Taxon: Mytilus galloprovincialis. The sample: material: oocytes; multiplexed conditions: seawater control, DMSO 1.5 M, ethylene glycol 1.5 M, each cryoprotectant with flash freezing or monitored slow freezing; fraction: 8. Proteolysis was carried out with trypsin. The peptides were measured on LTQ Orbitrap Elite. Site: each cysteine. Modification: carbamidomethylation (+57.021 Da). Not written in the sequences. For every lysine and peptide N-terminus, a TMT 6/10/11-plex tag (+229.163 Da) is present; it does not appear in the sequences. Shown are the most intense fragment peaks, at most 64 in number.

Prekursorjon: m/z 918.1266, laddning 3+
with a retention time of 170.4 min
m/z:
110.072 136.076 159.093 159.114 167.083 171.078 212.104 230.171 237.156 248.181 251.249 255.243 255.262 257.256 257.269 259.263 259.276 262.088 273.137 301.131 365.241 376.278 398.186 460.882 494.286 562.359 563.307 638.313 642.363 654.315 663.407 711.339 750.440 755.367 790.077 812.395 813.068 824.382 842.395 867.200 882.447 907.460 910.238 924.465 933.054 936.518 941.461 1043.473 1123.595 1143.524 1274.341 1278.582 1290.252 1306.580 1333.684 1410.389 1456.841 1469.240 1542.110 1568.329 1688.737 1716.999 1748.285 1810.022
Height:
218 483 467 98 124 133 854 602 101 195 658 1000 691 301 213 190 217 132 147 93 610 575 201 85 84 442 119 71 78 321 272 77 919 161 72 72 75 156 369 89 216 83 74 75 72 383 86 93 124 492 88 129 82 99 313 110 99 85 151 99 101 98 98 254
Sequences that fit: {"TCYTSVSDYLPNWWSTWK": "confident"}
Mods: only the fixed ones | Elemental formula: C123[13C]8H184N26[15N]2O35S | Monoisotopic mass: 2751.3409 Da | Error: +6.2 ppm | Share of listed intensity explained: 42% | Cleavages seen: 12 of 17 | Residues the ladder does not order: T1-Y3, S7-D8, P11-W13
Fragment ions:
376.278  y(1)+
562.359  y(2)+
663.407  y(3)+
750.440  y(4)+
936.518  y(5)+
1333.684  y(8)+
654.315  b(3)+
755.367  b(4)+
842.395  b(5)+
941.461  b(6)+
1143.524  b(8)+
1306.580  b(9)+
824.382  b(5)-H2O+
398.186  int(PNW)
136.076  imm(Y)
159.093  imm(W)
230.171  tag ion